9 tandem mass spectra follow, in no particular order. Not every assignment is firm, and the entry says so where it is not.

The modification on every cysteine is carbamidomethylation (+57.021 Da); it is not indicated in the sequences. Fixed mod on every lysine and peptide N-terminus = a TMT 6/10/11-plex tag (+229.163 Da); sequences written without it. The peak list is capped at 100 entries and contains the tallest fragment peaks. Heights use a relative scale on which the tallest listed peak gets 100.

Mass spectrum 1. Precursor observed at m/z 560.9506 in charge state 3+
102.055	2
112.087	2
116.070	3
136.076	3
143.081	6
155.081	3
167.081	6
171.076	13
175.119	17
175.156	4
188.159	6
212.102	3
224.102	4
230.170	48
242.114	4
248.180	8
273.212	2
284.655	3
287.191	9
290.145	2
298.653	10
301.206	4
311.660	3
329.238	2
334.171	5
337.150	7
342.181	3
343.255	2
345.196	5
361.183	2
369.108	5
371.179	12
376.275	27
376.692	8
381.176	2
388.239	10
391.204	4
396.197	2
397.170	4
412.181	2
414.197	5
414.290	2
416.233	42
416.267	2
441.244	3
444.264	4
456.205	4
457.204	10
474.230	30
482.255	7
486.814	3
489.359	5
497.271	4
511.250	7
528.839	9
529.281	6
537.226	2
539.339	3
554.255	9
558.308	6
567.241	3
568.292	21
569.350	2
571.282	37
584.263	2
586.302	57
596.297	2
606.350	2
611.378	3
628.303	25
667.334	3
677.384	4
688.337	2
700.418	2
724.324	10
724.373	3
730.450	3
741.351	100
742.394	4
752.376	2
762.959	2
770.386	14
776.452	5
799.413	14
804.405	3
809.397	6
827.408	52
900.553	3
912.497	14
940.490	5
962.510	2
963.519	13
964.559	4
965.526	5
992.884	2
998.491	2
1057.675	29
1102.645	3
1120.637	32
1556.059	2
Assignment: GEP[Oxidation]GPSGLP[Oxidation]GPP[Oxidation]GER
Confidence: 75%
Alternatives: other, probability 25%
Observed mass: 1679.830 Da
Fragment annotation: y1 +R at 175.12, y3 +GE at 361.18, y4 +P[Oxidation] at 474.23, y5 +P at 571.28, y6 +G at 628.30, y7 +P[Oxidation] at 741.35, y7^2+ at 371.18, y10 +SGL at 998.49, b1 +G at 287.19, b2 +E at 416.23, b3 +P[Oxidation] at 529.28, b4 +G at 586.30, b6 +PS at 770.39, b7 +G at 827.41, b8 +L at 940.49, y4-NH3 at 457.20, y5-NH3 at 554.26, y7-NH3 at 724.32, b4-H2O at 568.29, b6-H2O at 752.38, b7-H2O at 809.40, a2 at 388.24, a4 at 558.31, a6 at 742.39, a7 at 799.41, a8 at 912.50, int P[Oxidation]G-CO at 143.08, int GP at 155.08, int P[Oxidation]G at 171.08, int GPS-H2O at 224.10, int GPS at 242.11, int P[Oxidation]GPP[Oxidation] at 381.18, int EP[Oxidation]GP at 397.17, int P[Oxidation]GPSG at 412.18, int P[Oxidation]GPP[Oxidation]GE at 567.24, imm E at 102.06, imm R-NH3 at 112.09, tag ion at 230.17

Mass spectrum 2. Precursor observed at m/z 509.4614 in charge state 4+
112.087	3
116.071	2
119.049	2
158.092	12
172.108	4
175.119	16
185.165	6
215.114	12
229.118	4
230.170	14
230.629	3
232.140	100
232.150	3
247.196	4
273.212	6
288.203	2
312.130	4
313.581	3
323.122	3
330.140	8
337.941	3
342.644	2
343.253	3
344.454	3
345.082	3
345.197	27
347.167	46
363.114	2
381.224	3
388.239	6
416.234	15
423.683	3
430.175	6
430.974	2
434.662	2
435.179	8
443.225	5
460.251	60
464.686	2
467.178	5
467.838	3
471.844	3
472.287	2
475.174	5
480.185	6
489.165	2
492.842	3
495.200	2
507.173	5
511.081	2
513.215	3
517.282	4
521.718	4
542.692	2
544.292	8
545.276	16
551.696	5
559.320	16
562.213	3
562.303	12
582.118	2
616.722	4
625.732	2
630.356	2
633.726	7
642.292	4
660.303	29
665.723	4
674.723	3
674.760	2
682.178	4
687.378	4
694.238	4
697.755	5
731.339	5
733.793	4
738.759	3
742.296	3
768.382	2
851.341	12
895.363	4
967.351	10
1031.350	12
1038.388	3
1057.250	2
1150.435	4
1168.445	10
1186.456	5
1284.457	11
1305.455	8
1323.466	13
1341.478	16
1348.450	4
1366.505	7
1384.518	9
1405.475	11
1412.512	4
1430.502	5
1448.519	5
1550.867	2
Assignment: DAEDAM[Oxidation]DAMDGAVLDGR and a calcium ion in place of two protons (+37.947 Da), position not fixed by the fragments
Confidence: 90%
Observed mass: 2033.816 Da
Fragment annotation: y1 +R at 175.12, y2 +G at 232.14, y3 +D at 347.17, y4 +L at 460.25, y4^2+ at 230.63, y5 +V at 559.32, y6 +A at 630.36, y7 +G at 687.38, b1 +D at 345.20, b2 +A at 416.23, b3 +E at 545.28, b4 +D at 660.30, b5 +A at 731.34, b7 +M[Oxidation]D[Cation:Ca] at 1031.35, b10 +AMD at 1348.45, b11 +G at 1405.48, y1-NH3 at 158.09, y2-NH3 at 215.11, y3-NH3 at 330.14, y4-NH3 at 443.23, b4-H2O at 642.29, b7-CH4SO at 967.35, b8-CH4SO at 1038.39, b10-CH4SO at 1284.46, b11-CH4SO at 1341.48, b12-CH4SO at 1412.51, a2 at 388.24, a3 at 517.28, int LD at 229.12, imm R-NH3 at 112.09, tag ion at 230.17

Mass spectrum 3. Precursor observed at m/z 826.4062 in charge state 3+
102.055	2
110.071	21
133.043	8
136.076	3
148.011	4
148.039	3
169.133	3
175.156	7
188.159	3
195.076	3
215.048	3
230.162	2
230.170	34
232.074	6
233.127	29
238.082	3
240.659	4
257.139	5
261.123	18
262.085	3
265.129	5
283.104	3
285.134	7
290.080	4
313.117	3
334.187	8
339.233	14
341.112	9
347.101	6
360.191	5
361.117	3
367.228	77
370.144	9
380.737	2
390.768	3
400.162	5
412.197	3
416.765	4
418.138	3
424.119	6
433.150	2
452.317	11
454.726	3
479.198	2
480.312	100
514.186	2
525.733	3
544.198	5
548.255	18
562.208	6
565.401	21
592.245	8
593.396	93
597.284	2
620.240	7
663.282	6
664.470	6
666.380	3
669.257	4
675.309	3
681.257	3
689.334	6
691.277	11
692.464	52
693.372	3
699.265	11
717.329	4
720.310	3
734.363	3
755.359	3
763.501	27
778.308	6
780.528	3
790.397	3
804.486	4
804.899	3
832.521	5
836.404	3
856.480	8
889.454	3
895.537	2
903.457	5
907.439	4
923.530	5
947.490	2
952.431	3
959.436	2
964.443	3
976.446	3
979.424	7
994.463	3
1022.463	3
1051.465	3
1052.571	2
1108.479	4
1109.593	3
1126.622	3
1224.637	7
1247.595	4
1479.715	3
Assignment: HIIVACEGNPYVPVHFDASV with an aluminium ion in place of three protons (+23.958 Da) (unlocalised)
Confidence: 90%
Observed mass: 2476.197 Da
Fragment annotation: y5 at 562.21, y6 +H at 699.27, y9 +VPV at 994.46, b1 +H at 367.23, b2 +I at 480.31, b2^2+ at 240.66, b3 +I at 593.40, b4 +V at 692.46, b5 +A at 763.50, b6 +C at 923.53, b7 +E at 1052.57, b8 +G at 1109.59, y5-H2O at 544.20, y6-H2O at 681.26, y9-H2O at 976.45, a1 at 339.23, a2 at 452.32, a3 at 565.40, a4 at 664.47, a6 at 895.54, int AC at 232.07, int PY-CO at 233.13, int HF-CO at 257.14, int PY at 261.12, int CE-CO at 262.09, int HF at 285.13, int CE at 290.08, int PVH at 334.19, int CEG at 347.10, int PYV at 360.19, int ACE at 361.12, int ACEG at 418.14, int HFD[Cation:Al] at 424.12, int PVHFD[Cation:Al] at 620.24, int PVHFD[Cation:Al]A at 691.28, int PYVPVH at 693.37, imm E at 102.06, imm H at 110.07, imm C(cam) at 133.04, imm Y at 136.08, tag ion at 230.17

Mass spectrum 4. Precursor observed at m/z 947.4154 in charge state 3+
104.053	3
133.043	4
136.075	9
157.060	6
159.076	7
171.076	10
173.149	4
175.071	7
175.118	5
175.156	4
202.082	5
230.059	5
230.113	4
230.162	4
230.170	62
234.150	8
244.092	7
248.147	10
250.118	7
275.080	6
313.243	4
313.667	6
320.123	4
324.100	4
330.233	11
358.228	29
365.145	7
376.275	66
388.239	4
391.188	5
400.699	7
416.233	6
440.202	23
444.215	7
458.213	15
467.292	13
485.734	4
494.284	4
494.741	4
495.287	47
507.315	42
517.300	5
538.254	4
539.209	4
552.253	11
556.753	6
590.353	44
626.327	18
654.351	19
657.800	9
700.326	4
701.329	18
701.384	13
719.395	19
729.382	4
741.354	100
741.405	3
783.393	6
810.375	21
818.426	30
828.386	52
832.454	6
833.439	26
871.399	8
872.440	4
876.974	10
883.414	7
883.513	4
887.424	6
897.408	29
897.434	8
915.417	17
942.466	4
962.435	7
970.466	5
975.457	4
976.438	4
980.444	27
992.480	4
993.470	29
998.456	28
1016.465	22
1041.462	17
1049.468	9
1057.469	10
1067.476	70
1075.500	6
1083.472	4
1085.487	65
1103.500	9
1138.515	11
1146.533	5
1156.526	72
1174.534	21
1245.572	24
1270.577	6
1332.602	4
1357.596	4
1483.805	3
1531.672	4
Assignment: QHMDSSTSAASSSNYCNQ[Deamidated]M[Oxidation]MK
Confidence: 90%
Alternatives: QHMDSSTSAASSSNYCN[Deamidated]QM[Oxidation]MK, probability 10%
Localization is not certain.
Observed mass: 2839.224 Da
Fragment annotation for the leading candidate: y1 +K at 376.28, y2 +M at 507.32, y3 +M[Oxidation] at 654.35, y4 +Q[Deamidated] at 783.39, y5 +N at 897.43, y6 +C at 1057.47, b1 +Q at 358.23, b2 +H at 495.29, b2^2+ at 248.15, b3 +M at 626.33, b3^2+ at 313.67, b4 +D at 741.35, b5 +S at 828.39, b6 +S at 915.42, b6^2+ at 458.21, b7 +T at 1016.47, b8 +S at 1103.50, b8^2+ at 552.25, b9 +A at 1174.53, b10 +A at 1245.57, b11 +S at 1332.60, y3-CH4SO at 590.35, y4-CH4SO at 719.40, y5-CH4SO at 833.44, y6-CH4SO at 993.47, y8-CH4SO at 1270.58, y11-CH4SO at 1531.67, b5-H2O at 810.38, b6-H2O at 897.41, b7-H2O at 998.46, b8-H2O at 1085.49, b9-H2O at 1156.53, b11-H2O^2+ at 657.80, a1 at 330.23, a2 at 467.29, a6 at 887.42, a8 at 1075.50, a9 at 1146.53, int SS-H2O at 157.06, int SA at 159.08, int SS at 175.07, int SN at 202.08, int SAA at 230.11, int NQ[Deamidated] at 244.09, int CN at 275.08, int YC at 324.10, int SNY at 365.15, imm M at 104.05, imm C(cam) at 133.04, imm Y at 136.08, tag ion at 230.17

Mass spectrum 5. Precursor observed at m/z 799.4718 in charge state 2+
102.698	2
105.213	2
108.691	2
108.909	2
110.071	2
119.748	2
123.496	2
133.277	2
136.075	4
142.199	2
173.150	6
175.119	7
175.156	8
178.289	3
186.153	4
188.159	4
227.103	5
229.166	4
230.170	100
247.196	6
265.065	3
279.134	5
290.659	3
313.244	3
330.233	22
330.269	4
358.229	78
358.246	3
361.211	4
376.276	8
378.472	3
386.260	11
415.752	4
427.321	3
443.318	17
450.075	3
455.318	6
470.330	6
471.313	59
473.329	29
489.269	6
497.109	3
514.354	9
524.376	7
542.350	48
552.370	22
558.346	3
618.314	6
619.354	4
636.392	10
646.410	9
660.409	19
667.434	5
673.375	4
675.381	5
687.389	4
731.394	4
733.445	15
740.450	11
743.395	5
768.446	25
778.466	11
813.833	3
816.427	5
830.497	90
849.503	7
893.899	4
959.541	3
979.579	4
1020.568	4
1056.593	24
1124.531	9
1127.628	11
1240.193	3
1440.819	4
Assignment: QIAPEPPKPY
Confidence: 99%
Observed mass: 1596.929 Da
Fragment annotation: y2 +PY at 279.13, y3 +K at 636.39, y4 +P at 733.45, y5 +P at 830.50, y5^2+ at 415.75, y6 +E at 959.54, y7 +P at 1056.59, y8 +A at 1127.63, b1 +Q at 358.23, b2 +I at 471.31, b3 +A at 542.35, b5 +PE at 768.45, b8^2+ +PPK at 660.41, a1 at 330.23, a2 at 443.32, a3 at 514.35, a5 at 740.45, int PE at 227.10, int PK-CO at 427.32, int PK at 455.32, int PPK at 552.37, int PEPPK at 778.47, imm Y at 136.08, tag ion at 230.17

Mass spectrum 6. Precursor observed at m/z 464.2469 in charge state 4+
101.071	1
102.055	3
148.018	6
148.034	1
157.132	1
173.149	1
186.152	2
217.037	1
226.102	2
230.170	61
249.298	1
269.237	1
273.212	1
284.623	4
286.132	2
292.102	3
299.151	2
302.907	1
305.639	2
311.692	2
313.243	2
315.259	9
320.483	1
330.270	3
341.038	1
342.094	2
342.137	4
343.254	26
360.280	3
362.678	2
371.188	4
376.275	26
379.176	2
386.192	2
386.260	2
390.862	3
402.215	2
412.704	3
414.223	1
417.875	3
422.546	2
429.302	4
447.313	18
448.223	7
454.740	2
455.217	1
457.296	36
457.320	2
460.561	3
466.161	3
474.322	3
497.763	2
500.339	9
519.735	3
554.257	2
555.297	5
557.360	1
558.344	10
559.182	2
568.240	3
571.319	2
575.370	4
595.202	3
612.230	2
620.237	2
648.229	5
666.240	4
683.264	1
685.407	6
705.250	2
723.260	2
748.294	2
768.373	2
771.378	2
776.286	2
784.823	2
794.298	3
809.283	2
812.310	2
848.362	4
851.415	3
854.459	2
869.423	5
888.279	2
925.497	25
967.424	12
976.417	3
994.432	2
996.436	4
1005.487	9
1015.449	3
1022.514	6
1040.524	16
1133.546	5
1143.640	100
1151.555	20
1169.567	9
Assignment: no reliable match
Observed mass: 1852.958 Da

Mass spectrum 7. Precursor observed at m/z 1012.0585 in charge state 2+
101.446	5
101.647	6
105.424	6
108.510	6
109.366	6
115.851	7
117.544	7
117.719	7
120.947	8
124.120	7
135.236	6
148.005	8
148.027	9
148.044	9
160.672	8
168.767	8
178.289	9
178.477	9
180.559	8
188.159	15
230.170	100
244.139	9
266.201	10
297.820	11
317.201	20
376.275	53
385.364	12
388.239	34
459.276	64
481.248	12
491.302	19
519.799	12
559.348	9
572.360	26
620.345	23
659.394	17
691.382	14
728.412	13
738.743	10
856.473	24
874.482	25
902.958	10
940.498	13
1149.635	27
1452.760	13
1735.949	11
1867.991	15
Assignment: SAALSSQPLFTAEDK
Confidence: 99%
Observed mass: 2022.102 Da
Fragment annotation: y1 +K at 376.28, y2 +D at 491.30, y3 +E at 620.35, y4 +A at 691.38, y8 at 1149.64, b1 +S at 317.20, b2 +A at 388.24, b3 +A at 459.28, b4 +L at 572.36, b5 +S at 659.39, b7 +SQ at 874.48, b6-H2O at 728.41, b7-H2O at 856.47, tag ion at 230.17

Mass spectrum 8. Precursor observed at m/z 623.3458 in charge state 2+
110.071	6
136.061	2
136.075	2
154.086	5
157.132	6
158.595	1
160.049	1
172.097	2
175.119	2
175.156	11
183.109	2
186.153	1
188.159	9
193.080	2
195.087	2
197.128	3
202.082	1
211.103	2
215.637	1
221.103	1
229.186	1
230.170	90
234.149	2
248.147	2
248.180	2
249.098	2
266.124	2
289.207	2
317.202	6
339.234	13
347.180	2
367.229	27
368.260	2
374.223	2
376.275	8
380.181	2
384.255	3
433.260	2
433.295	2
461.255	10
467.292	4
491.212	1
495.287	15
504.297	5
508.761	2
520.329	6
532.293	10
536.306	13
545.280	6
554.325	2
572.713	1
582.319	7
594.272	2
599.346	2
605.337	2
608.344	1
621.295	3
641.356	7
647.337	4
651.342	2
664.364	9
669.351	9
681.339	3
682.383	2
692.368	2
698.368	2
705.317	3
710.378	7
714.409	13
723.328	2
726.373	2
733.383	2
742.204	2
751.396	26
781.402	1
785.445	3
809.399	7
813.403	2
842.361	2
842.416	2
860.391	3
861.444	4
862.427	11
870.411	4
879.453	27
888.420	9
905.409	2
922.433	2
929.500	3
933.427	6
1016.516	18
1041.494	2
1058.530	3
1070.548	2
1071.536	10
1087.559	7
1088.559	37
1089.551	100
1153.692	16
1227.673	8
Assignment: SGSAHGSGK
Confidence: 85%
Alternatives: other, probability 15%
Observed mass: 1244.677 Da
Fragment annotation: y1 +K at 376.28, y2 +G at 433.30, y3 +S at 520.33, y5 +HG at 714.41, y6 +A at 785.45, y8 +GS at 929.50, b1 +S at 317.20, b2 +G at 374.22, b3 +S at 461.26, b4 +A at 532.29, b5 +H at 669.35, b6 +G at 726.37, b7 +S at 813.40, b5-H2O at 651.34, a1 at 289.21, a3 at 433.26, a4 at 504.30, a5 at 641.36, imm H at 110.07, tag ion at 230.17

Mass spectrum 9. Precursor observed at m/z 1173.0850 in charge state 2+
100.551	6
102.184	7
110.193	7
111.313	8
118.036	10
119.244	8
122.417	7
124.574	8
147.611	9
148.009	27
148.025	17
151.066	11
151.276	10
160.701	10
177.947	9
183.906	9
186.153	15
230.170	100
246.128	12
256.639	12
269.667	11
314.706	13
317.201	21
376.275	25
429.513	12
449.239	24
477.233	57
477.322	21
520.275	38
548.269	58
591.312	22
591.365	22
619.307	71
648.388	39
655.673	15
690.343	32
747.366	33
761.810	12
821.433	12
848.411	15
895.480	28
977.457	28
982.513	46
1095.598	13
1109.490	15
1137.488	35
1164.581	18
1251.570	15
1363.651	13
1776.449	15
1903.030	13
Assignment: SCAAAGTECLISGW[Trp->Kynurenin]GNTK
Confidence: 90%
Observed mass: 2344.155 Da
Fragment annotation: y1 +K at 376.28, y2 +T at 477.32, y3 +N at 591.37, y4 +G at 648.39, y6 +GW[Trp->Kynurenin] at 895.48, y7 +S at 982.51, y8 +I at 1095.60, b1 +S at 317.20, b2 +C at 477.23, b3 +A at 548.27, b4 +A at 619.31, b5 +A at 690.34, b6 +G at 747.37, b7 +T at 848.41, b8 +E at 977.46, b9 +C at 1137.49, b11 +LI at 1363.65, y5-NH3 at 821.43, a2 at 449.24, a3 at 520.28, a4 at 591.31, a9 at 1109.49, tag ion at 230.17

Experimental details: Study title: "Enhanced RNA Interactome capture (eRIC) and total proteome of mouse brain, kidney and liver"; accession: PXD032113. Species sampled: Mus musculus. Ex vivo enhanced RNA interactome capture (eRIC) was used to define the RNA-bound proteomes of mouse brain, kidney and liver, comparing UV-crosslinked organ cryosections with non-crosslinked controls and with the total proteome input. Organ cryosections UV-crosslinked (254 nm) or not, lysed, poly(A) RNPs captured on LNA2.T beads and RNase-eluted; SP3 digestion, TMT10plex labelling, high-pH fractionation; nano-LC C18 on Orbitrap Fusion Lumos, positive DDA. Protease for the digest: trypsin. Analysis was carried out on Orbitrap Fusion Lumos.